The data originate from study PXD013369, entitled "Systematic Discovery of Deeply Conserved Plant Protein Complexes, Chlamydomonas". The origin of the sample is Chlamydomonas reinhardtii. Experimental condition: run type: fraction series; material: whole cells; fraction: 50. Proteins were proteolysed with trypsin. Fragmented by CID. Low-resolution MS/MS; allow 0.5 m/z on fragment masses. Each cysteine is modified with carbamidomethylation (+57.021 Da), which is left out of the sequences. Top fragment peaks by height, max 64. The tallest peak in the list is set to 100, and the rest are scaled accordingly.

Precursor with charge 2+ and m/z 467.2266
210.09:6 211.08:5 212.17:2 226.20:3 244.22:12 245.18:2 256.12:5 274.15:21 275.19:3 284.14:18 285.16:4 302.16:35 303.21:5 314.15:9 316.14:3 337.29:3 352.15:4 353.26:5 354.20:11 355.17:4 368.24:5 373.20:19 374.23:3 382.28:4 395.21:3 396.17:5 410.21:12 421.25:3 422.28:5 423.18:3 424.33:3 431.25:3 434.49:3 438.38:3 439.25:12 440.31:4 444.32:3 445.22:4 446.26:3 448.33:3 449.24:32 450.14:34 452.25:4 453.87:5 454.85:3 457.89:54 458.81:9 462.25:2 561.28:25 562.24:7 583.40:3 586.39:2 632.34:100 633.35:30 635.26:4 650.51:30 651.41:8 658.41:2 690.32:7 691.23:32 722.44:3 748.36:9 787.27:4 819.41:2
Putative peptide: DWAVWEK, confident
Modifications: none
Elemental formula: C45H60N10O12
Share of listed intensity explained: 48%
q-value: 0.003
Neutral mass: 932.439 Da
Peak labels:
210.09 6 unknown
211.08 5 unknown
212.17 2 unknown
226.20 3 unknown
244.22 12 unknown
245.18 2 unknown
256.12 5 unknown
274.15 21 a2
275.19 3 unknown
284.14 18 b2-H2O
285.16 4 unknown
302.16 35 b2
303.21 5 unknown
314.15 9 unknown
316.14 3 unknown
337.29 3 unknown
352.15 4 unknown
353.26 5 unknown
354.20 11 unknown
355.17 4 unknown
368.24 5 unknown
373.20 19 b3
374.23 3 b3 iso1
382.28 4 unknown
395.21 3 unknown
396.17 5 unknown
410.21 12 unknown
421.25 3 unknown
422.28 5 unknown
423.18 3 unknown
424.33 3 unknown
431.25 3 unknown
434.49 3 unknown
438.38 3 unknown
439.25 12 unknown
440.31 4 unknown
444.32 3 unknown
445.22 4 y3-NH3
446.26 3 unknown
448.33 3 unknown
449.24 32 unknown
450.14 34 unknown
452.25 4 unknown
453.87 5 unknown
454.85 3 unknown
457.89 54 precursor-H2O(2+)
458.81 9 unknown
462.25 2 y3
561.28 25 y4
562.24 7 y4 iso1
583.40 3 unknown
586.39 2 unknown
632.34 100 y5
633.35 30 y5 iso1
635.26 4 unknown
650.51 30 unknown
651.41 8 unknown
658.41 2 b5
690.32 7 unknown
691.23 32 unknown
722.44 3 unknown
748.36 9 unknown
787.27 4 b6
819.41 2 unknown